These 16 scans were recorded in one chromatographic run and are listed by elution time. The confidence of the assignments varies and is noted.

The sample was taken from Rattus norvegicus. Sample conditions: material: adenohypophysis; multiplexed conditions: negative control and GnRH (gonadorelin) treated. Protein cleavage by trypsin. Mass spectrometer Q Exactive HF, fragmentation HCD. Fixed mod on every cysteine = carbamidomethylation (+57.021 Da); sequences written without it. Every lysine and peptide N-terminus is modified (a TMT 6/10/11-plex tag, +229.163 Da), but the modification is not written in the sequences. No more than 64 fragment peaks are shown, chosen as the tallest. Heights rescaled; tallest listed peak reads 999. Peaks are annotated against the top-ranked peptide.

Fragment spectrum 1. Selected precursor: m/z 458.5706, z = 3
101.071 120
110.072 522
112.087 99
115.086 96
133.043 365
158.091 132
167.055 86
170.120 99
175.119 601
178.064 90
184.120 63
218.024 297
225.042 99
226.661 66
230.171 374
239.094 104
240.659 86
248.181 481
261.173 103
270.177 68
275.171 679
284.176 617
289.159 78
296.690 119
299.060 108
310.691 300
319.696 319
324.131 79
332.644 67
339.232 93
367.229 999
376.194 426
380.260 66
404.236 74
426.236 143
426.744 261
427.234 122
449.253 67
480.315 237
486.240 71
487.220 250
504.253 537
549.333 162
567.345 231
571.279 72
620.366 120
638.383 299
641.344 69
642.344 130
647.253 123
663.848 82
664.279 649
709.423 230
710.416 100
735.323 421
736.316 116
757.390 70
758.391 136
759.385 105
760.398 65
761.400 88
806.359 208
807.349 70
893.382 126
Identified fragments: 175.12 y1, 289.16 y2, 376.19 y3, 504.25 y4, 664.28 y5, 332.64 y5²⁺, 735.32 y6, 806.36 y7, 893.38 y8, 367.23 b1, 184.12 b1²⁺, 480.32 b2, 240.66 b2²⁺, 567.35 b3, 284.18 b3²⁺, 638.38 b4, 319.70 b4²⁺, 709.42 b5, 158.09 y1-NH3, 486.24 y4-H2O, 487.22 y4-NH3, 647.25 y5-NH3, 324.13 y5-NH3²⁺, 549.33 b3-H2O, 275.17 b3-H2O²⁺, 620.37 b4-H2O, 310.69 b4-H2O²⁺, 339.23 a1, 101.07 Imm-Q, 110.07 Imm-H, 112.09 Imm-R-NH3, 133.04 Imm-C(cam), 230.17 whole tag
Hits: {"HLSAACQSNR with an M+1 precursor": "99%"}
Formula: C52[13C]4H94N19[15N]O18S
Explained intensity: 73%
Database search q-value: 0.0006
Neutral mass: 1372.690 Da (M+1 peak)

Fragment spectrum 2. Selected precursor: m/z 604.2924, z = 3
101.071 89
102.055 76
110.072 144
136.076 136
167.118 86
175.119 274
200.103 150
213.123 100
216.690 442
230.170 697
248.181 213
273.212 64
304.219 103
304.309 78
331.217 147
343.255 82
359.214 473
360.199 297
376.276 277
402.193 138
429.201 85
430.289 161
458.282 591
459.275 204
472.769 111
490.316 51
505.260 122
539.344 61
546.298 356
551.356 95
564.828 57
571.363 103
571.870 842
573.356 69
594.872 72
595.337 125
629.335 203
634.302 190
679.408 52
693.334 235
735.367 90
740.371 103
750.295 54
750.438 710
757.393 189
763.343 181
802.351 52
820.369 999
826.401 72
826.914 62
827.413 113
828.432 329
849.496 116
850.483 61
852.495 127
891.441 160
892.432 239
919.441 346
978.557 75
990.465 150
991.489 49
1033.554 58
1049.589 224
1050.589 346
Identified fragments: 175.12 y1, 360.20 y3, 546.30 y5, 693.33 y6, 892.43 y8, 991.49 y9, 505.26 b2, 634.30 b3, 763.34 b4, 820.37 b5, 919.44 b6, 990.47 b7, 629.34 y6-CH4SO, 757.39 y7-CH4SO, 402.19 y7-H2O²⁺, 828.43 y8-CH4SO, 802.35 b5-H2O, 891.44 a6, 101.07 Imm-Q, 102.06 Imm-E, 230.17 whole tag
Hits: {"GW[+31.9898]EEGVAQM[+15.9949]SVGQR": "90%"}
Formula: C72[13C]4H120N21[15N]O27S
Explained intensity: 42%
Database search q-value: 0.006
Neutral mass: 1809.855 Da

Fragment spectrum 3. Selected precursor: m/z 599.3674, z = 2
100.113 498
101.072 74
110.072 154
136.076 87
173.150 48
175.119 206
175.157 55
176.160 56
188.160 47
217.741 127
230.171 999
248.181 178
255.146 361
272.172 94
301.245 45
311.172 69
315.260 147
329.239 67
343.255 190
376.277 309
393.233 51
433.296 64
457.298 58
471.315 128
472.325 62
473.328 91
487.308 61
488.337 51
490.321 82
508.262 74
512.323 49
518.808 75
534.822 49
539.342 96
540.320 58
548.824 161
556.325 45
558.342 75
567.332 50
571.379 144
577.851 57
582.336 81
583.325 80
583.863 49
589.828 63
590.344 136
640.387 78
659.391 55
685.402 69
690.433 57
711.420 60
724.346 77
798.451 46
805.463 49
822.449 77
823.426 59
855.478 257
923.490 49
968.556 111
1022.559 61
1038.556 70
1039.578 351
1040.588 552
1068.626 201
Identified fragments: 376.28 y1, 539.34 y2, 640.39 y3, 711.42 y4, 798.45 y5, 855.48 y6, 343.26 b1, 487.31 b3, 558.34 b4, 659.39 b5, 822.45 b6, 315.26 a1, 136.08 Imm-Y, 230.17 whole tag
Hits: {"IGSATYK": "99%"}
Formula: C49[13C]8H94N10[15N]2O15
Explained intensity: 31%
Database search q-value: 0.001
Neutral mass: 1196.720 Da

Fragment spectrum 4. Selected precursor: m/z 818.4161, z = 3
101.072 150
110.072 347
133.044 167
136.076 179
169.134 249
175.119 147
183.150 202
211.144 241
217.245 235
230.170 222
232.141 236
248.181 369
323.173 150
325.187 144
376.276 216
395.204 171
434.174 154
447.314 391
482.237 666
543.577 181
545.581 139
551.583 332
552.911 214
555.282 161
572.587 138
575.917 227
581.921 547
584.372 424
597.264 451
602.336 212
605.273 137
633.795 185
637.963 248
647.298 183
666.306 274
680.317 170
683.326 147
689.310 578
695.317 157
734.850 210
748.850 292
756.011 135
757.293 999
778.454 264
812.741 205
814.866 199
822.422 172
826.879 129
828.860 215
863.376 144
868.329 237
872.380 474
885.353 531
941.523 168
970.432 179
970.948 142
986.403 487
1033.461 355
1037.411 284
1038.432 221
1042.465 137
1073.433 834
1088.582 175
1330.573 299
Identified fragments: 376.28 y1, 447.31 y2, 584.37 y3, 778.45 y5, 941.52 y6, 1088.58 y7, 602.34 b4, 822.42 b6, 812.74 precursor-NH3³⁺, 110.07 Imm-H, 136.08 Imm-Y, 230.17 whole tag
Hits: {"SVADGYSENNVFYGHHAK": "90%"}
Formula: C104[13C]8H163N27[15N]2O33
Explained intensity: 17%
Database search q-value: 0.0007
Neutral mass: 2452.226 Da

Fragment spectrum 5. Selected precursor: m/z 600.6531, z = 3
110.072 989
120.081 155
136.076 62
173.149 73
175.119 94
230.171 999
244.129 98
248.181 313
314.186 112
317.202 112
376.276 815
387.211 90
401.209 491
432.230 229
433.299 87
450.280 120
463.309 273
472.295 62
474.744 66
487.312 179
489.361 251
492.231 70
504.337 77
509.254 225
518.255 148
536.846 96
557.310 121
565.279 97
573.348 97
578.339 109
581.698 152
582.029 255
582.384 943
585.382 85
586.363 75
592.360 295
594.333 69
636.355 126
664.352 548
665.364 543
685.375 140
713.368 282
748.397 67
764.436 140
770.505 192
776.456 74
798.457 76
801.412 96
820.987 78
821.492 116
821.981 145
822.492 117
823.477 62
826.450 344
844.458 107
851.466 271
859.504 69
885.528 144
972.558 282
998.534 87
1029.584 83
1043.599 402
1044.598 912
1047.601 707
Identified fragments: 376.28 y1, 463.31 y2, 578.34 y3, 665.36 y4, 764.44 y5, 851.47 y6, 998.53 y7, 565.28 b3, 664.35 b4, 801.41 b5, 401.21 b5²⁺, 474.74 b6²⁺, 518.26 b7²⁺, 509.25 b7-H2O²⁺, 636.36 a4, 110.07 Imm-H, 120.08 Imm-F, 136.08 Imm-Y, 230.17 whole tag
Hits: {"YDGVHFSVSDSK with an M+1 precursor": "99%"}
Formula: C75[13C]8H125N17[15N]2O25
Explained intensity: 42%
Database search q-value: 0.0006
Neutral mass: 1798.937 Da (M+1 peak)

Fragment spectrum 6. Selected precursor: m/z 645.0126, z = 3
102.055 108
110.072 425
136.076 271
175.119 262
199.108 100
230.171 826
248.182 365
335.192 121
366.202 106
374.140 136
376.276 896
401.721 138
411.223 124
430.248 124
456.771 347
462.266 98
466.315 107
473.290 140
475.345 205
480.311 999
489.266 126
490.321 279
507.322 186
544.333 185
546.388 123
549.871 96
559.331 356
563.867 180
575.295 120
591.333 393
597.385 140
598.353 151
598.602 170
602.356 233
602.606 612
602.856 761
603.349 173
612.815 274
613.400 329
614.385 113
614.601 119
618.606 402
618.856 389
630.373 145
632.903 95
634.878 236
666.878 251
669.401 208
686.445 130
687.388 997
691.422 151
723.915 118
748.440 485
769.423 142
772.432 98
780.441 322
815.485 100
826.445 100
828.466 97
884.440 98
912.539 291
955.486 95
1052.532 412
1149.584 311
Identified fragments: 175.12 y1, 769.42 y6, 884.44 y7, 955.49 y8, 1052.53 y9, 1149.58 y10, 575.30 y10²⁺, 430.25 b2, 630.37 b4, 687.39 b5, 102.06 Imm-E, 110.07 Imm-H, 230.17 whole tag
Hits: {"EAISGPPPADLCHALR": "99%"}
Formula: C81[13C]4H138N23[15N]O25S
Explained intensity: 24%
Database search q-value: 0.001
Neutral mass: 1932.016 Da

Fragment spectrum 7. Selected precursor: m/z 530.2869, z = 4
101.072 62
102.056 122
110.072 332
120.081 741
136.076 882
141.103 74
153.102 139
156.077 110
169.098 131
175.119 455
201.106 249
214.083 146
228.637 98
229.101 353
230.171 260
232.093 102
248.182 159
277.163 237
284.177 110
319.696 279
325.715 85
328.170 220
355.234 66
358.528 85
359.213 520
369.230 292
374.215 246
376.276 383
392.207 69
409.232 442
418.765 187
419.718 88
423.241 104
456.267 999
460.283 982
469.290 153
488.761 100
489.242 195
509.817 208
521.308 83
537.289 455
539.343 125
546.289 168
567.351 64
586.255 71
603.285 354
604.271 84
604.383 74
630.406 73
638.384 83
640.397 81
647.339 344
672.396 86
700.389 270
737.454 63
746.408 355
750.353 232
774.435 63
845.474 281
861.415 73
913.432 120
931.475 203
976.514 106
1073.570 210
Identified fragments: 175.12 y1, 409.23 y3, 546.29 y4, 647.34 y5, 746.41 y6, 845.47 y7, 423.24 y7²⁺, 976.51 y8, 488.76 y8²⁺, 1073.57 y9, 537.29 y9²⁺, 358.53 y9³⁺, 359.21 b1, 456.27 b2, 700.39 b4, 931.48 b7, 392.21 y3-NH3, 672.40 a4, 201.11 internal-PM-CO, 214.08 internal-SSG-H2O, 229.10 internal-PM, 232.09 internal-SSG, 328.17 internal-PMV, 102.06 Imm-E, 110.07 Imm-H, 120.08 Imm-F, 230.17 whole tag
Hits: {"EPPFSSGLPMVVTHPHR with an M+1 precursor": "99%"}
Formula: C93[13C]4H150N25[15N]O25S
Explained intensity: 53%
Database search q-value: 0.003
Neutral mass: 2117.118 Da (M+1 peak)

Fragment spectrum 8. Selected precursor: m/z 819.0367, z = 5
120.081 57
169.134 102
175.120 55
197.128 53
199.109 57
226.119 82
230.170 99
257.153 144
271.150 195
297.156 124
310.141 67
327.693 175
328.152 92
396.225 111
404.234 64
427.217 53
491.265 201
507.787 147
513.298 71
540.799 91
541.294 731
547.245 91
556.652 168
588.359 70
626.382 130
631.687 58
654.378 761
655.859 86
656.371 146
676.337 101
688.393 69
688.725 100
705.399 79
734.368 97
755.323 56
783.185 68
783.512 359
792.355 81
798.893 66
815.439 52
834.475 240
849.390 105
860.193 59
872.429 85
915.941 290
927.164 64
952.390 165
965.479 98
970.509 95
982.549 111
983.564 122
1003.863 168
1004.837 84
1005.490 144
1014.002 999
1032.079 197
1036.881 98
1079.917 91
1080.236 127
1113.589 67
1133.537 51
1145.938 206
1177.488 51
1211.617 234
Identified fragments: 175.12 y1, 547.25 y4, 734.37 y10²⁺, 798.89 y11²⁺, 872.43 y12²⁺, 915.94 y13²⁺, 965.48 y14²⁺, 1014.00 y15²⁺, 676.34 y15³⁺, 1211.62 y19²⁺, 927.16 y20³⁺, 1003.86 y22³⁺, 1036.88 y23³⁺, 1113.59 y25³⁺, 1145.94 y26³⁺, 404.23 b2, 541.29 b3, 271.15 b3²⁺, 654.38 b4, 327.69 b4²⁺, 491.27 b7²⁺, 540.80 b8²⁺, 834.48 b11²⁺, 556.65 b11³⁺, 631.69 b13³⁺, 982.55 b14²⁺, 1032.08 b15²⁺, 688.39 b15³⁺, 1005.49 y15-NH3²⁺, 513.30 a3, 626.38 a4, 169.13 internal-VP-CO, 197.13 internal-VP, 199.11 internal-PT, 226.12 internal-PQ, 297.16 internal-PQA, 310.14 internal-PTE-H2O, 328.15 internal-PTE, 396.23 internal-PQAV, 427.22 internal-PTEV, 588.36 internal-TEK, 120.08 Imm-F, 230.17 whole tag, 688.73 b15³⁺ M+1
Hits: {"SSHLPTEVTEKPQAVPVSFEFTEAKDENER with an M+2 precursor": "99%"}
Formula: C172[13C]12H289N42[15N]3O59
Explained intensity: 77%
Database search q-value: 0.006
Neutral mass: 4090.147 Da (M+2 peak)

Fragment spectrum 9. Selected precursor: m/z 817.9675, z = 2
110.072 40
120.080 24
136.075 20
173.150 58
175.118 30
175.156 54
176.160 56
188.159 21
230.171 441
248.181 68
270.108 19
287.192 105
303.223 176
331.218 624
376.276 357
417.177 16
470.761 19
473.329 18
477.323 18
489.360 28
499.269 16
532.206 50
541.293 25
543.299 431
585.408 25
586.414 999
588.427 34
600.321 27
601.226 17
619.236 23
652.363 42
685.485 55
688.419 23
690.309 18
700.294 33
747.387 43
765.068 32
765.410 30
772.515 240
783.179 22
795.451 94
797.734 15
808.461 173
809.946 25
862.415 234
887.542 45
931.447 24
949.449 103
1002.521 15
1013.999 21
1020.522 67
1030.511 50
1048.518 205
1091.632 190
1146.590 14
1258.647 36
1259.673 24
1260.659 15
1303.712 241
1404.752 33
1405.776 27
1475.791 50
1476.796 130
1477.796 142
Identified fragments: 376.28 y1, 489.36 y2, 586.41 y3, 685.49 y4, 772.52 y5, 887.54 y6, 1091.63 y8, 1303.71 y10, 652.36 y10²⁺, 331.22 b1, 543.30 b3, 600.32 b4, 747.39 b5, 862.42 b6, 949.45 b7, 1048.52 b8, 1258.65 b10, 1030.51 b8-H2O, 303.22 a1, 1020.52 a8, 808.46 precursor-H2O²⁺, 270.11 internal-PDG, 417.18 internal-PDGF, 532.21 internal-PDGFD, 619.24 internal-PDGFDS, 120.08 Imm-F, 230.17 whole tag
Hits: {"TPDGFDSVPLK with an M+1 precursor": "99%"}
Formula: C69[13C]8H122N14[15N]2O22
Explained intensity: 78%
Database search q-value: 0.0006
Neutral mass: 1633.920 Da (M+1 peak)

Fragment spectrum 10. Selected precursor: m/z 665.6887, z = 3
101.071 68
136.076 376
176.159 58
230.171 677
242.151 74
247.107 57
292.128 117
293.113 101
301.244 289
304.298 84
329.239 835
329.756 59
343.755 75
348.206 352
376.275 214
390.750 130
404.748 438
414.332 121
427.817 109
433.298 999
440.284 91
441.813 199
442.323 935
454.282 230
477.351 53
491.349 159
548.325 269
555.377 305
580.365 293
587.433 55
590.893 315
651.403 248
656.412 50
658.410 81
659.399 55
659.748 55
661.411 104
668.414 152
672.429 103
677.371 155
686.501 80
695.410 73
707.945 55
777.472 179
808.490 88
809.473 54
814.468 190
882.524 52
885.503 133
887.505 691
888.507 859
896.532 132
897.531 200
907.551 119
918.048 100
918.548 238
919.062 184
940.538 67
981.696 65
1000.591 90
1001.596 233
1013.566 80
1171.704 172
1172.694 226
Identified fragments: 376.28 y1, 433.30 y2, 548.33 y3, 677.37 y4, 777.47 b5, 940.54 b6, 136.08 Imm-Y, 230.17 whole tag
Hits: {"YGTLIYTNYEN[+0.9840]GK": "99%"}
Formula: C86[13C]8H141N17[15N]2O28
Explained intensity: 22%
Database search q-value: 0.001
Neutral mass: 1994.044 Da

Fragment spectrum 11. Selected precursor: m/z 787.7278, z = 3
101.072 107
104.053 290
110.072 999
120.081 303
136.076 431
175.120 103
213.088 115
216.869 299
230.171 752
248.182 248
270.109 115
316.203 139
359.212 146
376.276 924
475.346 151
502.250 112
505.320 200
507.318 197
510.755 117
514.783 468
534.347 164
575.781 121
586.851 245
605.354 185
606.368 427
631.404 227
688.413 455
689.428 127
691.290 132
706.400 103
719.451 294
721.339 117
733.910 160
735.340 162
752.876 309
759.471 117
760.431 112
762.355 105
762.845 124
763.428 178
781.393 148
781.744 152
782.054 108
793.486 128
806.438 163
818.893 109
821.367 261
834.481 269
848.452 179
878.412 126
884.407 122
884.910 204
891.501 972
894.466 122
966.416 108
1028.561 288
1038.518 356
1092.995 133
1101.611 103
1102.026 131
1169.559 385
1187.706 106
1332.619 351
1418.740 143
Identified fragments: 376.28 y1, 505.32 y2, 606.37 y3, 719.45 y4, 834.48 y5, 891.50 y6, 1028.56 y7, 514.78 y7²⁺, 878.41 y14²⁺, 359.21 b1, 605.35 b3, 706.40 b4, 763.43 b5, 894.47 b6, 1038.52 b8, 1169.56 b9, 1332.62 b10, 735.34 b11²⁺, 821.37 b13²⁺, 818.89 y13-H2O²⁺, 781.39 precursor-H2O³⁺, 104.05 Imm-M, 110.07 Imm-H, 120.08 Imm-F, 136.08 Imm-Y, 230.17 whole tag
Hits: {"EFVTGMSGMYHGDLTEK with an M+1 precursor": "99%"}
Formula: C98[13C]8H164N22[15N]2O32S2
Explained intensity: 61%
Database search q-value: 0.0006
Neutral mass: 2360.162 Da (M+1 peak)

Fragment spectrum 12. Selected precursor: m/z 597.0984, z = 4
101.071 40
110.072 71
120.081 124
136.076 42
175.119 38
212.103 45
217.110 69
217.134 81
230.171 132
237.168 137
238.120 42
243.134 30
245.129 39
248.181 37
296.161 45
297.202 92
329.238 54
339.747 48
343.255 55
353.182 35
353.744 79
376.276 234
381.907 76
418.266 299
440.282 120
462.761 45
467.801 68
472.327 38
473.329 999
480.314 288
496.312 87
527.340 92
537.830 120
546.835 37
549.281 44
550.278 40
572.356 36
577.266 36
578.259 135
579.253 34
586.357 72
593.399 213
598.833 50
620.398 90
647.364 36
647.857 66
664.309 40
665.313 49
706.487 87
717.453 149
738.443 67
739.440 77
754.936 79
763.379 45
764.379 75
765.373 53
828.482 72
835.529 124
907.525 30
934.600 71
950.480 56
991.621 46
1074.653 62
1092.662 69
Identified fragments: no ion series assigned
Hits: unknown
Neutral mass: 2384.364 Da

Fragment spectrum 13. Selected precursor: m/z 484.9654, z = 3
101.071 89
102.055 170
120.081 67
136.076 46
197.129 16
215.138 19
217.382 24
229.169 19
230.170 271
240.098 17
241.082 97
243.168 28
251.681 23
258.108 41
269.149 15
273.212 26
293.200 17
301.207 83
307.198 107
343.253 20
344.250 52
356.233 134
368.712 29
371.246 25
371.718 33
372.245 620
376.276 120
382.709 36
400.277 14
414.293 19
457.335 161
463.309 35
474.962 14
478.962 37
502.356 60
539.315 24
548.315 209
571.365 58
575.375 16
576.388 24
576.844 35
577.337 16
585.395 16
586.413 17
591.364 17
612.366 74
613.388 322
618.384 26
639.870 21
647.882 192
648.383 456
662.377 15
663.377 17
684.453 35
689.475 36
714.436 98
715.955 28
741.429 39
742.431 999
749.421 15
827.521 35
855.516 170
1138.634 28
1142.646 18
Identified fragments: 376.28 y1, 463.31 y2, 576.39 y3, 689.48 y4, 576.84 y8²⁺, 301.21 b1, 372.25 b2, 613.39 b4, 273.21 a1, 344.25 a2, 457.34 a3, 585.40 a4, 478.96 precursor-H2O³⁺, 101.07 Imm-Q, 230.17 whole tag
Hits: {"AALQELLSK plus a sodium ion in place of a proton (+21.982 Da), site not determined": "90%"}
Neutral mass: 1451.874 Da

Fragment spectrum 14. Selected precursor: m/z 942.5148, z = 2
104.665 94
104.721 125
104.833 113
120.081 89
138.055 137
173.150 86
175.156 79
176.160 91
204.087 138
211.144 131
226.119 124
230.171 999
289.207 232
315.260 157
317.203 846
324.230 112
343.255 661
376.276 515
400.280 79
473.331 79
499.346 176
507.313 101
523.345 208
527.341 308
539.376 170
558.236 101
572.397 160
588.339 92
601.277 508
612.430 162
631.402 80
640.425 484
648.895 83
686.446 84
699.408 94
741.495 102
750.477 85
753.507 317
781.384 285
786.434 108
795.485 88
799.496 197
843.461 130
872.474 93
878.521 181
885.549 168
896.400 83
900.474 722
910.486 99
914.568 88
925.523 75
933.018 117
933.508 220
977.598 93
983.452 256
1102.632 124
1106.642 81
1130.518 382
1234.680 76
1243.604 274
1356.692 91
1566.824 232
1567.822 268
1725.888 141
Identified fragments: 376.28 y1, 507.31 y2, 781.38 y4, 983.45 y6, 1130.52 y7, 1243.60 y8, 1356.69 y9, 1566.82 y11, 317.20 b1, 527.34 b3, 640.43 b4, 753.51 b5, 1102.63 b8, 289.21 a1, 499.35 a3, 612.43 a4, 933.02 precursor-H2O²⁺, 933.51 precursor-NH3²⁺, 324.23 internal-PLI, 120.08 Imm-F, 230.17 whole tag, 1567.82 y11 M+1
Hits: {"SPLIIFSDCNMK with an M+1 precursor": "99%"}
Formula: C78[13C]8H141N17[15N]2O23S2
Explained intensity: 51%
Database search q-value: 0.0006
Neutral mass: 1883.015 Da (M+1 peak)

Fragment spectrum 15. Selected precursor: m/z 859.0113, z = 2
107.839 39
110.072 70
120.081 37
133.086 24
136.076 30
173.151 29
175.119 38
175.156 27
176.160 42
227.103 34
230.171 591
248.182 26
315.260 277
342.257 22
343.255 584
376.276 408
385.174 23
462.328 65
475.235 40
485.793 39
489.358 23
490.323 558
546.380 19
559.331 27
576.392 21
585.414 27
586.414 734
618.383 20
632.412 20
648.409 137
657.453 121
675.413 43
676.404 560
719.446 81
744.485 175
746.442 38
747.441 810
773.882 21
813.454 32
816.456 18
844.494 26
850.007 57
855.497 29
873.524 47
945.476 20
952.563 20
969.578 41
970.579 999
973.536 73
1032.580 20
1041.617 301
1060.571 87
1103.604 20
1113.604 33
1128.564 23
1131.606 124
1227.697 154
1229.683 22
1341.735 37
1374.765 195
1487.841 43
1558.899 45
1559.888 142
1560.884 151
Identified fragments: 376.28 y1, 489.36 y2, 586.41 y3, 657.45 y4, 744.49 y5, 873.52 y6, 970.58 y7, 485.79 y7²⁺, 1041.62 y8, 1227.70 y9, 1374.77 y10, 343.26 b1, 490.32 b2, 676.40 b3, 747.44 b4, 844.49 b5, 973.54 b6, 1060.57 b7, 1131.61 b8, 1341.74 b10, 952.56 y7-H2O, 1113.60 b8-H2O, 315.26 a1, 462.33 a2, 648.41 a3, 719.45 a4, 1032.58 a7, 1103.60 a8, 850.01 precursor-H2O²⁺, 227.10 internal-PE, 385.17 internal-APES, 120.08 Imm-F, 230.17 whole tag
Hits: {"IFWAPESAPLK": "99%"}
Formula: C78[13C]8H131N15[15N]2O19
Explained intensity: 86%
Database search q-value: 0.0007
Neutral mass: 1716.008 Da

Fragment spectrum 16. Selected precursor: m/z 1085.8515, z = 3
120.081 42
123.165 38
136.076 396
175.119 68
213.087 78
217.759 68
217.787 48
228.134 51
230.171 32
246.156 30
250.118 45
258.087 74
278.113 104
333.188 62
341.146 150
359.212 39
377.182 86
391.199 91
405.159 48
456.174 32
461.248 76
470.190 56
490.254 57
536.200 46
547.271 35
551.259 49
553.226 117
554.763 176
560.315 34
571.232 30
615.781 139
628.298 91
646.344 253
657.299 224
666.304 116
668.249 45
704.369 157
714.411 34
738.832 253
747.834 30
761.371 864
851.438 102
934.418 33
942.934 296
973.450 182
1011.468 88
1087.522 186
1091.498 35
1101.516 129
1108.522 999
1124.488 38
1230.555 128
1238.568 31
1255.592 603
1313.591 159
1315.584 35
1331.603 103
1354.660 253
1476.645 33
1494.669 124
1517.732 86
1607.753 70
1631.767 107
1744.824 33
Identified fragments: 175.12 y1, 246.16 y2, 333.19 y3, 461.25 y4, 560.32 y5, 704.37 y7, 851.44 y8, 1011.47 y9, 359.21 b1, 490.25 b2, 547.27 b3, 646.34 b4, 761.37 b5, 973.45 b7, 1101.52 b8, 1230.56 b9, 1331.60 b10, 1494.67 b11, 1607.75 b12, 1238.57 y21-H2O²⁺, 1313.59 b10-H2O, 1476.65 b11-H2O, 341.15 internal-PDQ, 377.18 internal-NYV, 391.20 internal-YIN, 456.17 internal-DPDQ, 470.19 internal-PDQE, 120.08 Imm-F, 136.08 Imm-Y, 230.17 whole tag
Hits: {"EMGVDPDQETYINYVFP[+15.9949]CFGSVQSAR with an M+1 precursor": "90%"}
Formula: C140[13C]4H213N34[15N]O47S2
Explained intensity: 45%
Neutral mass: 3254.533 Da (M+1 peak)